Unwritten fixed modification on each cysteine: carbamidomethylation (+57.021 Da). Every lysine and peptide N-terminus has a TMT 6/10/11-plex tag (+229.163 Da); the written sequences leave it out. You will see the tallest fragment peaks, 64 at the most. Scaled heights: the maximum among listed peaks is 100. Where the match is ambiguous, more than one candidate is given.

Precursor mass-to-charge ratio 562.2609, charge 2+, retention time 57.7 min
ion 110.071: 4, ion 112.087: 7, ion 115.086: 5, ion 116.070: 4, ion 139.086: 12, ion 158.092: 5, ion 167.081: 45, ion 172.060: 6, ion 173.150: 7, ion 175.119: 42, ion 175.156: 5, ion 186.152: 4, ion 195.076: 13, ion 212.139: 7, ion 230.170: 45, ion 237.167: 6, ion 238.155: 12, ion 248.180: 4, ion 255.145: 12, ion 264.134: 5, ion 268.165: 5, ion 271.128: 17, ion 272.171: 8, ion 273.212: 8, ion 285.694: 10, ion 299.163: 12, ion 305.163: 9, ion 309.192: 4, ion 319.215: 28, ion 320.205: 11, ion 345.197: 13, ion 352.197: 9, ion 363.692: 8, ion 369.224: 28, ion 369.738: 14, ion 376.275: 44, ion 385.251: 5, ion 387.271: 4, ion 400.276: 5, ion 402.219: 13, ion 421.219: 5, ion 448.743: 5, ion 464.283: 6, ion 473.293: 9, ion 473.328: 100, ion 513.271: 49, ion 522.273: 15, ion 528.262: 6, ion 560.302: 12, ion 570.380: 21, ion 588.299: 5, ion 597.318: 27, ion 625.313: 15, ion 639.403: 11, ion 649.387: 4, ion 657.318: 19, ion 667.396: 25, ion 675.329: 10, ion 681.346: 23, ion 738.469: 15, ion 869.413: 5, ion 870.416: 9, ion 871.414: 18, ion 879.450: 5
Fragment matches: {"175.119": "y1", "272.171": "y2", "369.224": "y3", "345.197": "b1", "402.219": "b2", "588.299": "b3", "158.092": "y1-NH3", "255.145": "y2-NH3", "352.197": "y3-NH3", "681.346": "y6-H3PO4", "657.318": "b4-H3PO4", "560.302": "a3", "513.271": "parent-H3PO4++", "112.087": "immonium R-NH3", "230.170": "cleaved tag"}
Rank 1: DGWS(ph)PPR, probability 0.99
PTMs: phosphorylation on S4
Chemical formula: C44[13C]4H72N12[15N]O16P
Matched intensity: 31%
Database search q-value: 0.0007
Protein match: PDZ domain-containing protein 2 (PDZD2, O15018)
Organism: Homo sapiens

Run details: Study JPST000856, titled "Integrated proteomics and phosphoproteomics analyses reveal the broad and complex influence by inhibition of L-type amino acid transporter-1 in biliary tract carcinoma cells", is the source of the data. The analysed material came from Homo sapiens. Conditions of this sample: strain: HuCCT1; material: biliary tract cancer cells; extract: IMAC phosphopeptide enrichment. Proteins were digested with trypsin. Instrument used: Q Exactive.